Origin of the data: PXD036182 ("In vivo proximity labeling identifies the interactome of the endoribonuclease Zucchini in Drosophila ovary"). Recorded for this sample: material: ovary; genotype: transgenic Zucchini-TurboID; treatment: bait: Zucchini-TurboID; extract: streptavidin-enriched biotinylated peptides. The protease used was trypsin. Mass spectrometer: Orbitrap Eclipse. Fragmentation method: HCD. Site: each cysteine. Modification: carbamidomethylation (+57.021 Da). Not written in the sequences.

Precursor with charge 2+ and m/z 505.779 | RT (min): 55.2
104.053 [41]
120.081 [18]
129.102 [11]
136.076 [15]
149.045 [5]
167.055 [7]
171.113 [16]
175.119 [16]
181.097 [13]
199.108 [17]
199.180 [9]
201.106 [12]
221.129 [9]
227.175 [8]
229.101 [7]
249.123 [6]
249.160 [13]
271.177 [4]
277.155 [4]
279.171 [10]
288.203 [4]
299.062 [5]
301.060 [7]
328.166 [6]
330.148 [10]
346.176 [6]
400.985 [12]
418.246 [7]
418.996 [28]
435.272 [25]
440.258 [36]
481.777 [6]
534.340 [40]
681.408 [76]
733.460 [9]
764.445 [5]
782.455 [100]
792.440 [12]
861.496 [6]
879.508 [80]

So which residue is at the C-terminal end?
R (arginine).

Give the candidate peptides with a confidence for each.
MPTFVFLR (0.99)

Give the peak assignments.
104.053 → immonium M
120.081 → immonium F
171.113 → internal-PT-CO
175.119 → y1
181.097 → internal-PT-H2O
199.108 → internal-PT
201.106 → a2
221.129 → internal-TF-CO
229.101 → b2
249.123 → internal-TF
271.177 → y2-NH3
288.203 → y2
328.166 → internal-PTF-H2O
330.148 → b3
346.176 → internal-PTF
418.246 → y3-NH3
435.272 → y3
440.258 → y7^2
534.340 → y4
681.408 → y5
764.445 → y6-H2O
782.455 → y6
861.496 → y7-H2O
879.508 → y7

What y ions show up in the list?
y1, y2, y3, y4, y5, y6 and y7.

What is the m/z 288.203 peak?
m/z 288.203 is assigned as y2, that is, the last 2 residues (LR), charge 1+.

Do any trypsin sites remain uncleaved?
Zero missed sites.

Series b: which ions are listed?
b2 and b3.